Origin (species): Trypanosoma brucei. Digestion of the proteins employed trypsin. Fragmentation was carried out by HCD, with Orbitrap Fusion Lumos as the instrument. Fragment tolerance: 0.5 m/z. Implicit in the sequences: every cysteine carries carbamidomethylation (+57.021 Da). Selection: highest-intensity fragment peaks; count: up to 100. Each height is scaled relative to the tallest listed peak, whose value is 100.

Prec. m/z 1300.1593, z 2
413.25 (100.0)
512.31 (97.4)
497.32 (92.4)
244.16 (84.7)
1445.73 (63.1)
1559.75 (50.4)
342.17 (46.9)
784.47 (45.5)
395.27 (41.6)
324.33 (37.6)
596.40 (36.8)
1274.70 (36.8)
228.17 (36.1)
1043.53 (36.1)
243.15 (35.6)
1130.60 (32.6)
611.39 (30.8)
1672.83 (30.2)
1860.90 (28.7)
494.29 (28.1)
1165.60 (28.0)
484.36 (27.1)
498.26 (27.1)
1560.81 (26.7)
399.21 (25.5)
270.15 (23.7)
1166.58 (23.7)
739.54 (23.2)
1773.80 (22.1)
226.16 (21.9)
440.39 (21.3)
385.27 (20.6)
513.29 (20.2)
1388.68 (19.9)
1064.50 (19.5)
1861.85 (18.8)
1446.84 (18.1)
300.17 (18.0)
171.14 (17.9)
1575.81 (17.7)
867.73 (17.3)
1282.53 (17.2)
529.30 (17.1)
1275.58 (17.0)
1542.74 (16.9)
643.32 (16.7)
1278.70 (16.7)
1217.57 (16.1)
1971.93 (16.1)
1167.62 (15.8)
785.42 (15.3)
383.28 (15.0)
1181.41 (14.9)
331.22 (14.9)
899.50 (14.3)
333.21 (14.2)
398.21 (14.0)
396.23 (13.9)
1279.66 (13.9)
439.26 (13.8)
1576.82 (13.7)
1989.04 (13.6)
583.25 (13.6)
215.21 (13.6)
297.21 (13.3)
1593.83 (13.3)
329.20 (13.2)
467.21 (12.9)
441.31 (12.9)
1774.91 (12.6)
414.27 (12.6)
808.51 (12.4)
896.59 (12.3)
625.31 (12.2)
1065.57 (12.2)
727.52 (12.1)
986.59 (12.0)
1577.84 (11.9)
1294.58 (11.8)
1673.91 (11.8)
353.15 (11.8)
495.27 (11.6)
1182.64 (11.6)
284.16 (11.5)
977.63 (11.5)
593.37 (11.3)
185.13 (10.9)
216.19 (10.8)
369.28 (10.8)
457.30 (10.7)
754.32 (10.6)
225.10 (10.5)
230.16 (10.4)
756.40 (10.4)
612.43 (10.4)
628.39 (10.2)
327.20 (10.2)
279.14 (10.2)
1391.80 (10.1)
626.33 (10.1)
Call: ELVAVVQSTLNGNGSSGSDGMVGPVPK
Match probability: 0.99
Formula: C109H183N31O40S
Precursor error: +3.1 ppm
Bond coverage: 23 of 26
Protein: Prokaryotic-type class I peptide chain release factors domain-containing protein (Tb10.70.7440, Q38CG3)
Organism: Trypanosoma brucei
Measured neutral mass: 2598.304 Da
What each peak is:
m/z 244.16: y2
m/z 440.39: y4
m/z 497.32: y5
m/z 596.40: y6
m/z 727.52: y7
m/z 784.47: y8
m/z 899.50: y9
m/z 986.59: y10
m/z 1043.53: y11
m/z 1130.60: y12
m/z 1217.57: y13
m/z 1274.70: y14
m/z 1388.68: y15
m/z 1445.73: y16
m/z 1559.75: y17
m/z 1672.83: y18
m/z 1773.80: y19
m/z 1860.90: y20
m/z 1989.04: y21
m/z 243.15: b2
m/z 342.17: b3
m/z 413.25: b4
m/z 512.31: b5
m/z 611.39: b6
m/z 739.54: b7
m/z 226.16: y2-H2O
m/z 1542.74: y17-NH3
m/z 1971.93: y21-NH3
m/z 225.10: b2-H2O
m/z 324.33: b3-H2O
m/z 395.27: b4-H2O
m/z 494.29: b5-H2O
m/z 593.37: b6-H2O
m/z 808.51: b8-H2O
m/z 215.21: a2
m/z 385.27: a4
m/z 484.36: a5
m/z 396.23: b4-H2O iso1
m/z 414.27: b4 iso1
m/z 495.27: b5-H2O iso1
m/z 498.26: y5 iso1
m/z 513.29: b5 iso1
m/z 612.43: b6 iso1
m/z 785.42: y8 iso1
m/z 1275.58: y14 iso1
m/z 1446.84: y16 iso1
m/z 1560.81: y17 iso1
m/z 1673.91: y18 iso1
m/z 1774.91: y19 iso1
m/z 1861.85: y20 iso1